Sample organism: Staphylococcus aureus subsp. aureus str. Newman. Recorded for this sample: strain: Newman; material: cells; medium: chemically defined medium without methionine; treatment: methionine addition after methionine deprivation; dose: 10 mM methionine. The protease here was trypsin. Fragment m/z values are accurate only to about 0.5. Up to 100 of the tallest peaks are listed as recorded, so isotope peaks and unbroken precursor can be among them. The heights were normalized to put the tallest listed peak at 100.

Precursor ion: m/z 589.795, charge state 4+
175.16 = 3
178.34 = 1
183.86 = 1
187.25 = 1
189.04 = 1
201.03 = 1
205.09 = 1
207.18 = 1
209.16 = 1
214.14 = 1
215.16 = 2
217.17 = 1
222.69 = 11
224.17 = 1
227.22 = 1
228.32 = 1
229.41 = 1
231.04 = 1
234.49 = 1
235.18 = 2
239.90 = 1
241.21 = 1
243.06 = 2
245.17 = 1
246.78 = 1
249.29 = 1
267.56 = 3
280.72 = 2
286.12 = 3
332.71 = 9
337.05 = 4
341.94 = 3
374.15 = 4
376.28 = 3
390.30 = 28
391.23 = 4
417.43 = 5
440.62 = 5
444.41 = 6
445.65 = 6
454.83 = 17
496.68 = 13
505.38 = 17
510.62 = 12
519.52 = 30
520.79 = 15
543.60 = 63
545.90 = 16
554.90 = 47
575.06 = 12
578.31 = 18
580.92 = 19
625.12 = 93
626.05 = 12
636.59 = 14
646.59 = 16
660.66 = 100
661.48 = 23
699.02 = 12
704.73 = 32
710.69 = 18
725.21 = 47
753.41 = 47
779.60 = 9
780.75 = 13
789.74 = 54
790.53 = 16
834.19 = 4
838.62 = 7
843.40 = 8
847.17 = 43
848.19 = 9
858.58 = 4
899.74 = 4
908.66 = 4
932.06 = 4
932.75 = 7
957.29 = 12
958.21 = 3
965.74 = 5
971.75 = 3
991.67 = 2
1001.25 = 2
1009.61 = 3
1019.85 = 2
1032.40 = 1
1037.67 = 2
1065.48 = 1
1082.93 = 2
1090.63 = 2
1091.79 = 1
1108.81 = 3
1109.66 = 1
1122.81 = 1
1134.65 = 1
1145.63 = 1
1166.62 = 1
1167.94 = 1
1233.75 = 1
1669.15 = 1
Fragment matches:
y1 175.16
y3 444.41
y3^2 222.69
y5^2 337.05
y8^2 543.60
y9^2 625.12
y10^2 660.66
y10^3 440.62
y11^2 725.21
y12^2 789.74
y13^2 847.17
y15^2 932.06
y17^3 710.69
y18^3 753.41
b6^2 332.71
b7 779.60
b7^2 390.30
b8 908.66
b8^2 454.83
b9^2 519.52
b10^2 554.90
b11^2 636.59
b15^2 899.74
b16^2 957.29
y12-H2O^3 520.79
y16-H2O^2 991.67
b10-H2O^2 545.90
b9-H2O^2 or b9-NH3^2 510.62
y12-H2O^2 or y12-NH3^2 780.75
Candidate: VKEHGLDEEAYSYYLDLRR
Posterior probability: 0.99
Elemental formula: C105H158N28O34
Calculated mass: 2355.1495 Da
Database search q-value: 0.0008
Source protein: Asparagine--tRNA ligase (asnS, A6QH05)
Measured neutral mass: 2355.151 Da